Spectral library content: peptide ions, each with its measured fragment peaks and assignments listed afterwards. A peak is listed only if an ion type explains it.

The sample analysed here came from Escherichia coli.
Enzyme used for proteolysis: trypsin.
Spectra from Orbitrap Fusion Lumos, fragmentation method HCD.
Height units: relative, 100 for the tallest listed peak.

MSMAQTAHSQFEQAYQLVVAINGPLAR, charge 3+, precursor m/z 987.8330
(1711.725,12) (b15)
(1548.663,14) (b14)
(1477.626,10) (b13)
(1413.825,9) (y13)
(1349.565,12) (b12)
(1253.601,14) (b23(2+))
(1250.763,21) (y12)
(1225.087,13) (b22(2+))
(1220.523,8) (b11)
(1168.569,20) (b21(2+) iso1)
(1168.069,12) (b21(2+))
(1159.548,13) (b21-NH3(2+))
(1122.703,31) (y11)
(1111.525,32) (b20(2+))
(1076.007,33) (b19(2+))
(1073.453,6) (b10)
(1026.473,50) (b18(2+))
(1017.966,8) (b18-NH3(2+))
(1009.618,66) (y10)
(982.158,14) (precursor-NH3(3+))
(976.938,61) (b17(2+))
(968.430,8) (b17-NH3(2+))
(967.932,6) (b17-H2O(2+))
(920.396,41) (b16(2+))
(910.550,100) (y9)
(856.367,13) (b15(2+))
(811.481,72) (y8)
(774.835,36) (b14(2+))
(740.444,62) (y7)
(739.317,19) (b13(2+))
(627.359,50) (y6)
(513.316,45) (y5)
(456.295,21) (y4)
(292.130,6) (internal YQ)
(175.119,10) (y1)
Confidence: 99%

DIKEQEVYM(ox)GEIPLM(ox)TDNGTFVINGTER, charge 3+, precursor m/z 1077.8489
(1780.865,14) (y16)
(1451.680,100) (b12)
(1338.599,20) (b11)
(1272.092,11) (b22(2+))
(1207.612,12) (y11)
(1093.566,27) (y10)
(1072.175,68) (precursor-NH3(3+))
(1005.492,17) (b8)
(955.461,13) (b16(2+))
(935.497,28) (y8)
(890.934,42) (y16(2+))
(883.427,39) (y16-NH3(2+) iso2)
(882.923,30) (y16-NH3(2+) iso1)
(882.425,21) (y16-NH3(2+))
(842.428,33) (b7)
(788.428,14) (y7)
(689.361,31) (y6)
(614.317,25) (b5)
(576.276,32) (y5)
(462.233,31) (y4)
(358.181,17) (internal PLM(ox))
(175.120,14) (y1)
Confidence: 99%